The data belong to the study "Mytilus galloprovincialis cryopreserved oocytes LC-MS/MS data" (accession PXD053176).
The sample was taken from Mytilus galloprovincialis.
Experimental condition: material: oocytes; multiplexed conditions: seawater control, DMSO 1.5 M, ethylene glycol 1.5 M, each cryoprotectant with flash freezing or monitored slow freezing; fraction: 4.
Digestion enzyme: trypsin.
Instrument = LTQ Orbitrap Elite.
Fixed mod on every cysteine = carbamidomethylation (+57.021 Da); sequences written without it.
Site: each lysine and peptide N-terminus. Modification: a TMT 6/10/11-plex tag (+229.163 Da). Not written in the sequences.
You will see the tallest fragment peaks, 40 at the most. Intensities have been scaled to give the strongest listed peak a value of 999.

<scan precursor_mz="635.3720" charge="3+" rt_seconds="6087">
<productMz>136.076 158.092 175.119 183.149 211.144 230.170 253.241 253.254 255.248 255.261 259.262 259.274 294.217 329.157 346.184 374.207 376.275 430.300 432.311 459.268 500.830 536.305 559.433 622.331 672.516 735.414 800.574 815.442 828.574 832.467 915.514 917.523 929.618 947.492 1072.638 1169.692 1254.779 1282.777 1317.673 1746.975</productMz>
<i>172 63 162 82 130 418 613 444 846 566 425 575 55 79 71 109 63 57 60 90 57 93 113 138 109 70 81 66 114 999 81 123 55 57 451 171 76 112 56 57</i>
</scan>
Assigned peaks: 175.119 -> y1; 346.184 -> y3; 459.268 -> y4; 622.331 -> y5; 735.414 -> y6; 832.467 -> y7; 947.492 -> y8; 1317.673 -> y11; 294.217 -> b1^2+; 828.574 -> b3; 1072.638 -> b5; 1169.692 -> b6; 1282.777 -> b7; 158.092 -> y1-NH3; 329.157 -> y3-NH3; 815.442 -> y7-NH3; 559.433 -> a1; 672.516 -> a2; 800.574 -> a3; 1254.779 -> a7; 374.207 -> internal PLY; 136.076 -> Imm-Y; 230.170 -> cleaved tag
Best candidate: KLQEDPLYIGNR
Probability: 99%
Modifications: only the fixed ones
Precursor error: +0.5 ppm
Matched intensity: 47%
Bond coverage: 9 of 11
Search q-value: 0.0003
Protein: Malic enzyme (MGAL_10B040490, A0A8B6DP52)
Species: Mytilus galloprovincialis